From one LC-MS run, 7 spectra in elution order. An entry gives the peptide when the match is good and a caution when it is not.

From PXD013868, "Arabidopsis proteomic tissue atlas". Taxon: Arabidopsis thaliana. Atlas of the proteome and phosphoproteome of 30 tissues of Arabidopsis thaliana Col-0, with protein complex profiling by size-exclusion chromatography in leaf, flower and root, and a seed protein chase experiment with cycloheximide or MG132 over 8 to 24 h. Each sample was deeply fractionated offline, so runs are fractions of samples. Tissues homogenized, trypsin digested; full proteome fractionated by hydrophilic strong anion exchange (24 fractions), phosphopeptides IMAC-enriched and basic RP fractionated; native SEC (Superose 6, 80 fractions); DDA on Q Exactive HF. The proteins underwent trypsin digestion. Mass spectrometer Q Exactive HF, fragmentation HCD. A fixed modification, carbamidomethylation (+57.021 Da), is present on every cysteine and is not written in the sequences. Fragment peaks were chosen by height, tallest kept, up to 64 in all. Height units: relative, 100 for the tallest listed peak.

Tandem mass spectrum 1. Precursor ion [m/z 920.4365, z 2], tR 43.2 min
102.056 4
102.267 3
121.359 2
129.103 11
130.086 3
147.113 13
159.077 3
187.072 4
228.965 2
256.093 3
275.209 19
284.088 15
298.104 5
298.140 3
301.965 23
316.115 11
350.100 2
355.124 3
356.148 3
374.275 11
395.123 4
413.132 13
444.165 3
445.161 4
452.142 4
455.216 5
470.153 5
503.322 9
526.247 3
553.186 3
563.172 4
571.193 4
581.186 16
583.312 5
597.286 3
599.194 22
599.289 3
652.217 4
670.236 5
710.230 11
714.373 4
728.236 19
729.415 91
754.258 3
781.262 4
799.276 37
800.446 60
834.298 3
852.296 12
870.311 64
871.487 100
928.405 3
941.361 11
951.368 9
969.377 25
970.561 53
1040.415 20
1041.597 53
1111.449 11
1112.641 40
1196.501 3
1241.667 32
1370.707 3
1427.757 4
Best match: D[Dehydrated]GEEGEEAAVAAPEEVKK (0.80)
Fragment assignments: y(1) = 147.113, y(2) = 275.209, y(3) = 374.275, y(4) = 503.322, y(6) = 729.415, y(7) = 800.446, y(8) = 871.487, y(9) = 970.561, y(10) = 1041.597, y(11) = 1112.641, y(12) = 1241.667, y(13) = 1370.707, y(14) = 1427.757, y(14)++ = 714.373, b(3) = 284.088, b(4) = 413.132, b(5) = 470.153, b(6) = 599.194, b(7) = 728.236, b(8) = 799.276, b(9) = 870.311, b(10) = 969.377, b(11) = 1040.415, b(12) = 1111.449, y(1)-H2O = 129.103, y(1)-NH3 = 130.086, b(4)-H2O = 395.123, b(5)-H2O = 452.142, b(6)-H2O = 581.186, b(7)-H2O = 710.230, b(8)-H2O = 781.262, b(9)-H2O = 852.296, b(10)-H2O = 951.368, a(3) = 256.093, internal GE-CO = 159.077, internal GE = 187.072, internal GEE-H2O = 298.104, internal APE = 298.140, internal GEE = 316.115, internal PEE = 356.148, internal PEEV = 455.216, internal PEEVK = 583.312, imm E = 102.056

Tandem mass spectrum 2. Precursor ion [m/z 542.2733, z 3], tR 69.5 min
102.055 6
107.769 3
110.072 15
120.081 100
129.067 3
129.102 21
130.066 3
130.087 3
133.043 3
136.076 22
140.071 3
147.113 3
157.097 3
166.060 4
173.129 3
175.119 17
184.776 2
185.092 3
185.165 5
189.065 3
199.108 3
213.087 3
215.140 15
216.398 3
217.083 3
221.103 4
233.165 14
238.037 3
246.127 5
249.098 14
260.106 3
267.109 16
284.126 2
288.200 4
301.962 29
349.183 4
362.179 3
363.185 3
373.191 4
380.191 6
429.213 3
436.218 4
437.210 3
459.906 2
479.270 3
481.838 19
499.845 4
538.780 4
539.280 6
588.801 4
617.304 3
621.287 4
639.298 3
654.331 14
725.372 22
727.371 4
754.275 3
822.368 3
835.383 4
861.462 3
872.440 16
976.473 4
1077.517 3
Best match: EHLVCLFADNHIR as its M+1 isotope (0.99)
Fragment assignments: y(1) = 175.119, y(2) = 288.200, y(5) = 654.331, y(6) = 725.372, y(6)++ = 363.185, y(7) = 872.440, b(2) = 267.109, b(3) = 380.191, b(4) = 479.270, b(5) = 639.298, b(2)-H2O = 249.098, b(3)-H2O = 362.179, b(5)-H2O = 621.287, a(1) = 102.055, internal VC = 260.106, internal LVC = 373.191, imm H = 110.072, imm F = 120.081, imm C(cam) = 133.043

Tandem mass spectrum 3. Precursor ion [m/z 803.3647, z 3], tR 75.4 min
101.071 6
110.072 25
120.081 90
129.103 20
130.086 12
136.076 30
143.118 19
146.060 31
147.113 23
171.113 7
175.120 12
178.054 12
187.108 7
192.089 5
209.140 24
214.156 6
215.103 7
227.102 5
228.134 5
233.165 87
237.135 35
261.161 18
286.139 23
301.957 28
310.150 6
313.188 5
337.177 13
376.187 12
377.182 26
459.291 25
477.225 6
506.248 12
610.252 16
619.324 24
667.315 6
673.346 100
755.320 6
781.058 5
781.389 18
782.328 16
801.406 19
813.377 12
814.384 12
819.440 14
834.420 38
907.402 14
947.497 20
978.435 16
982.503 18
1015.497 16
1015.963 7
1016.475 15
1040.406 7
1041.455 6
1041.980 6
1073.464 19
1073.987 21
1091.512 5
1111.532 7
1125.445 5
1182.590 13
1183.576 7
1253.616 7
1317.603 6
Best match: FLDGEEM[Oxidation]SDLAAEYSICPSKK as its M+2 isotope (0.99)
Fragment assignments: y(1) = 147.113, y(4) = 459.291, y(5) = 619.324, y(7) = 819.440, y(8) = 982.503, y(9) = 1111.532, y(10) = 1182.590, y(11) = 1253.616, y(18)++ = 1015.963, y(19)++ = 1073.464, b(2) = 261.161, b(3) = 376.187, b(9) = 1040.406, y(1)-H2O = 129.103, y(1)-NH3 = 130.086, y(17)-H2O++ = 978.435, a(2) = 233.165, internal LDG = 286.139, internal PSK = 313.188, imm F = 120.081, imm Y = 136.076

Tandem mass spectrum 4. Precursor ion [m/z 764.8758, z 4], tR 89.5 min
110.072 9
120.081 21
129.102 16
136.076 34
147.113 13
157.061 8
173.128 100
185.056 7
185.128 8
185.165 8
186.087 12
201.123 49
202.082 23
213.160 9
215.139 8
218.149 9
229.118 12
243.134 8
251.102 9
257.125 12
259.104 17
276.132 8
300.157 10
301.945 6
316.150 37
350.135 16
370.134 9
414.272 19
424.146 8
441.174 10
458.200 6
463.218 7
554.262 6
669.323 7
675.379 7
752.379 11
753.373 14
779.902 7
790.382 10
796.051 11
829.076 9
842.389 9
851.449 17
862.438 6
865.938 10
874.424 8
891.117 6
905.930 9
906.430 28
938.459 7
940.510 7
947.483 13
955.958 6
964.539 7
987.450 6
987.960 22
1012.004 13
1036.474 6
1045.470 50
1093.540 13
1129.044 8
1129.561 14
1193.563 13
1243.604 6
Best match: SNGQALVEAYEYTAHSSVAHSYYLPVAK as its M+1 isotope (0.98)
Fragment assignments: y(1) = 147.113, y(2) = 218.149, y(4) = 414.272, y(8) = 940.510, y(14)++ = 779.902, y(16)++ = 865.938, y(17)++ = 947.483, y(18)++ = 1012.004, y(19)++ = 1093.540, y(20)++ = 1129.044, y(21)++ = 1193.563, y(21)+++ = 796.051, y(22)+++ = 829.076, b(2) = 202.082, b(3) = 259.104, b(5) = 458.200, y(1)-H2O = 129.102, y(2)-NH3 = 201.123, y(17)-H2O++ = 938.459, b(2)-NH3 = 185.056, b(4)-NH3 = 370.134, b(5)-NH3 = 441.174, b(6)-NH3 = 554.262, internal GQA = 257.125, internal VEA = 300.157, internal VEAY = 463.218, imm H = 110.072, imm Y = 136.076

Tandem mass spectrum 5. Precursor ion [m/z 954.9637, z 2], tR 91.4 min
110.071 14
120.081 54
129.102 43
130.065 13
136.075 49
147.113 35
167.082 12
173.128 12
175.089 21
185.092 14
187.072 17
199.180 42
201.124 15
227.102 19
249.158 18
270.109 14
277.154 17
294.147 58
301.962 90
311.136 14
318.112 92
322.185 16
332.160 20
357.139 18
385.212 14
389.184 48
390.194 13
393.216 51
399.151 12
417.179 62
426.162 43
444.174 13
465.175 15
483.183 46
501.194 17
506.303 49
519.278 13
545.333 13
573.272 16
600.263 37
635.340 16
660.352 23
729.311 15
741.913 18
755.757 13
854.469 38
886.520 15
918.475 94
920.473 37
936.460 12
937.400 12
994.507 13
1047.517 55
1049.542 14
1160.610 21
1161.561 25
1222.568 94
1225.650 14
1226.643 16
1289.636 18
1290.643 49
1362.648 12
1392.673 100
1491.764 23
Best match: EGTSSGVELEPWEIVM[Oxidation]K as its M+2 isotope (0.99)
Fragment assignments: y(1) = 147.113, y(2) = 294.147, y(3) = 393.216, y(4) = 506.303, y(5) = 635.340, y(7) = 918.475, y(8) = 1047.517, y(9) = 1160.610, y(10) = 1289.636, b(2) = 187.072, y(1)-H2O = 129.102, y(10)-CH4SO = 1225.650, b(3)-H2O = 270.109, b(4)-H2O = 357.139, b(5)-H2O = 444.174, b(6)-H2O = 501.194, b(7)-H2O = 600.263, b(8)-H2O = 729.311, y(10)-CH4SO isotope = 1226.643, y(10) isotope = 1290.643

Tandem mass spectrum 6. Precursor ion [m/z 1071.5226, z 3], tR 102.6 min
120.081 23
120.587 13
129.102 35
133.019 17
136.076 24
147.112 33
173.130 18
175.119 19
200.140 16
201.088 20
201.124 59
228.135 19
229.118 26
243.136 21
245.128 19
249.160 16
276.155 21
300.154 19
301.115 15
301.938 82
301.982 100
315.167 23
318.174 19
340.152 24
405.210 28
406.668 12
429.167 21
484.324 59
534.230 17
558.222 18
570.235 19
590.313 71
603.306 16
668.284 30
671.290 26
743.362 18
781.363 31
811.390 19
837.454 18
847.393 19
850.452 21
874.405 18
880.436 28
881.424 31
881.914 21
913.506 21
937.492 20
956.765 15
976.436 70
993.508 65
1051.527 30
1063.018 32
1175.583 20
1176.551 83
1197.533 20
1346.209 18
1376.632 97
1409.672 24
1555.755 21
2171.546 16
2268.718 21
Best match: ENGHMVIVIAEGAGQDLVAESIEQQDASGNK as its M+3 isotope (0.90)
Fragment assignments: y(1) = 147.112, y(3) = 318.174, y(4) = 405.210, y(8) = 847.393, y(9) = 976.436, y(11) = 1176.551, y(13) = 1376.632, b(3) = 301.115, b(6) = 668.284, b(7) = 781.363, b(8) = 880.436, b(16)++ = 811.390, y(1)-H2O = 129.102, b(11)-H2O = 1175.583, internal VAE = 300.154

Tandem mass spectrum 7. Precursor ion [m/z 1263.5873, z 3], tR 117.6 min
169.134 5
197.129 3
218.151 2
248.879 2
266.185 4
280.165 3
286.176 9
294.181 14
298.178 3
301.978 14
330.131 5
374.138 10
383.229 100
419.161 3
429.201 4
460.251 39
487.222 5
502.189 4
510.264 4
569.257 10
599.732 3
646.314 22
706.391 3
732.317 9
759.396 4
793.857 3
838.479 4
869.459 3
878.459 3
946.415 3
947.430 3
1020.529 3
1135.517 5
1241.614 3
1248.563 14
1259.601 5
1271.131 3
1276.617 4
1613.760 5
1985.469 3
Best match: DRDDPLSFTSNPSTASSPVTVSDYLDNFLGEPTSR as its M+1 isotope (0.85)
Fragment assignments: y(4) = 460.251, y(6) = 646.314, y(7) = 759.396, y(9) = 1020.529, y(10) = 1135.517, y(14) = 1613.760, b(4) = 502.189, b(8) = 946.415, b(11) = 1248.563, b(15)-H2O++ = 793.857, internal PLS-H2O = 280.165, internal PLS = 298.178